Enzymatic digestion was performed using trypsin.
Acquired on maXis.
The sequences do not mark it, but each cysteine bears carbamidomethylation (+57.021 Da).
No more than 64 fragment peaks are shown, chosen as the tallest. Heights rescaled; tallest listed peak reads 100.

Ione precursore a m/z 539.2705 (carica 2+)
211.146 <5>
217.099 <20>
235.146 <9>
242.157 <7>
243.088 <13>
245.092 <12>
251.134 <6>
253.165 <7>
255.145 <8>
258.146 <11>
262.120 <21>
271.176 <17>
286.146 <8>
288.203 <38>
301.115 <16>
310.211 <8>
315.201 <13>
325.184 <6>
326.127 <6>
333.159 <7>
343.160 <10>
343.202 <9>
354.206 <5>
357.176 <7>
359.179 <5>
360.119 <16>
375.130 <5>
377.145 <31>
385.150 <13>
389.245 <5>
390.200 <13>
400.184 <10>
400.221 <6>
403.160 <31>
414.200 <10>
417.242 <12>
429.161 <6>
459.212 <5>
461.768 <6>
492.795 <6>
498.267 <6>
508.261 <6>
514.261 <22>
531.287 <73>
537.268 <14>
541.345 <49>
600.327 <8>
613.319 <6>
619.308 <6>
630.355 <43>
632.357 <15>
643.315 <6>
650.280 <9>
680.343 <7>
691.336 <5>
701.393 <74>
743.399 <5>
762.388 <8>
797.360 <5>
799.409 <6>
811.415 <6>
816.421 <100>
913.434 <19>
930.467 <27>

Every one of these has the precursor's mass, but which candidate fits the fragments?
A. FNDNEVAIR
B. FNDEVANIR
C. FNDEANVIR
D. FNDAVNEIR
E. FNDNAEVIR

It's D: FNDAVNEIR.

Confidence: 99%
Ion assignments:
- y2+, 288.20
- y3+, 417.24
- y4+, 531.29
- y5+, 630.36
- y6+, 701.39
- y7+, 816.42
- y8+, 930.47
- b2+, 262.12
- b3+, 377.15
- y2-NH3+, 271.18
- y3-NH3+, 400.22
- y4-NH3+, 514.26
- y8-NH3+, 913.43
- b2-NH3+, 245.09
- b3-NH3+, 360.12
- internal-NDA, 301.12
- internal-VNE, 343.16
- internal-NEI, 357.18
- internal-NDAV, 400.18
- internal-AVNE, 414.20